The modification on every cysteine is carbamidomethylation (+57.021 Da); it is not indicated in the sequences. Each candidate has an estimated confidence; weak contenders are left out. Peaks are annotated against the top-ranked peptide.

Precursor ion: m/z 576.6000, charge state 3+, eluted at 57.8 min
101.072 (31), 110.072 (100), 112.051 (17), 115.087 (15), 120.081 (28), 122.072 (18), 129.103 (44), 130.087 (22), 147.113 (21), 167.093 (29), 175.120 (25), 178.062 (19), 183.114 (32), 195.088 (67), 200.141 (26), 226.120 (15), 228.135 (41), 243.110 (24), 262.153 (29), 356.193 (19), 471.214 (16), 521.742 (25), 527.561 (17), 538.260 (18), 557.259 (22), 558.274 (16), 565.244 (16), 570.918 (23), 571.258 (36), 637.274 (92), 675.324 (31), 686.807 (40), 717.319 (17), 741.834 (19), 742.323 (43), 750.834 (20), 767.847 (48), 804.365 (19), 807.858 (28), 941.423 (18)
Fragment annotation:
- 175.120: y1 +R
- 262.153: y2 +S
- 538.260: y4 +FE
- 675.324: y5 +H
- 804.365: y6 +Q(+0.98)
- 941.423: y7 +H
- 471.214: y7^2
- 521.742: y8^2 +T
- 557.259: y9^2 +A
- 637.274: y10^2 +C
- 686.807: y11^2 +V
- 750.834: y12^2 +Q
- 807.858: y13^2 +N
- 228.135: b2 +LN
- 356.193: b3 +Q
- 741.834: y12-18^2
- 742.323: y12-17^2
- 200.141: a2
- 570.918: precursor-17^3
- 243.110: int NQ
- 101.072: immonium Q
- 110.072: immonium H
- 120.081: immonium F
- 571.258: precursor-17^3+i
Match: LNQVCATHQ(+0.98)HFESR
Match probability: 0.99
Molecular formula: C72H110N24O24S; Error: -3.7 ppm; Cleavages seen: 12 of 13; Residues the ladder does not order: F11-E12

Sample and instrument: The sample was prepared from Homo sapiens. Sample details: material: cells; extract: HLA class I bound peptides (immunoprecipitation); fraction: SCX fraction 3. Fragmented by HCD.